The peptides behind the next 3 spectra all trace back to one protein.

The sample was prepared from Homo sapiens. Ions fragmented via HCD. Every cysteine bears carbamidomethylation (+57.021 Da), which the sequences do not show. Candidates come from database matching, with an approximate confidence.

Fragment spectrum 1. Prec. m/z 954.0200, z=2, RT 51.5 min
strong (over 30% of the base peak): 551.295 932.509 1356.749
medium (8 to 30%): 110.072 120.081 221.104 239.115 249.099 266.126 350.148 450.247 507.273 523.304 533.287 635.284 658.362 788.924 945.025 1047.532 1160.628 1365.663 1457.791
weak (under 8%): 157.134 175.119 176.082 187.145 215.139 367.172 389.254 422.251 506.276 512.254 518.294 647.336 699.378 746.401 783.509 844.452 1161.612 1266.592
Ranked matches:
1. ALQHTPVLDSVVEETLR: 99%
Annotated peaks:
175.119 → y1
389.254 → y3
518.294 → y4
647.336 → y5
746.401 → y6
932.509 → y8
1047.532 → y9
1160.628 → y10
1356.749 → y12
1457.791 → y13
450.247 → b4
551.295 → b5
1161.612 → b11
788.924 → y14-H2O++
533.287 → b5-H2O
157.134 → a2
422.251 → a4
523.304 → a5
945.025 → precursor-H2O++
187.145 → TL-CO internal
215.139 → TL internal
221.104 → HT-H2O internal
239.115 → HT internal
266.126 → QH internal
367.172 → QHT internal
110.072 → immonium H

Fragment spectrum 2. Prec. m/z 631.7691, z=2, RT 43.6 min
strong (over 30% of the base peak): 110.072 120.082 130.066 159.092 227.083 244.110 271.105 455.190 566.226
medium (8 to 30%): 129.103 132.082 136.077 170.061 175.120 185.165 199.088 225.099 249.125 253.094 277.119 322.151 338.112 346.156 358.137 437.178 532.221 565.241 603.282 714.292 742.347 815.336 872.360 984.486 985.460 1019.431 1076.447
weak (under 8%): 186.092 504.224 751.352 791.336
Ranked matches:
1. WGFGTMQPSHD: 99%
Annotated peaks:
271.105 → y2
358.137 → y3
455.190 → y4
714.292 → y6
815.336 → y7
872.360 → y8
1019.431 → y9
1076.447 → y10
244.110 → b2
253.094 → y2-H2O
437.178 → y4-H2O
566.226 → y5-NH3
225.099 → SH internal
322.151 → PSH internal
110.072 → immonium H
120.082 → immonium F
159.092 → immonium W

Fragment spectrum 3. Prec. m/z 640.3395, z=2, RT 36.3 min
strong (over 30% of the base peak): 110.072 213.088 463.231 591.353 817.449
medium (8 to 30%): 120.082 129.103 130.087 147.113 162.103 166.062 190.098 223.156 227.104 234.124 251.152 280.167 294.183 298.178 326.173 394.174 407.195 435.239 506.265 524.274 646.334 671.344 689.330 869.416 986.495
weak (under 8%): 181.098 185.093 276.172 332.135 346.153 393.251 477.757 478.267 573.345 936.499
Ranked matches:
1. PDIHPEPTVFK: 99%
Annotated peaks:
147.113 → y1
294.183 → y2
393.251 → y3
591.353 → y5
817.449 → y7
477.757 → y8++
213.088 → b2
326.173 → b3
463.231 → b4
689.330 → b6
986.495 → b9
129.103 → y1-H2O
130.087 → y1-NH3
276.172 → y2-H2O
573.345 → y5-H2O
936.499 → y8-H2O
869.416 → b8-H2O
185.093 → a2
298.178 → a3
435.239 → a4
223.156 → IH-CO internal
227.104 → PE internal
251.152 → IH internal
524.274 → PEPTV internal
671.344 → PEPTVF internal
110.072 → immonium H
120.082 → immonium F

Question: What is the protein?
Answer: 7-alpha-hydroxycholest-4-en-3-one 12-alpha-hydroxylase (CYP8B1, Q9UNU6).

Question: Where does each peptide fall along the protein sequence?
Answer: ALQHTPVLDSVVEETLR (333-349), PDIHPEPTVFK (394-404), WGFGTMQPSHD (480-490).

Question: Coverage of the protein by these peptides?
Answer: 39 of 501 residues covered (8%).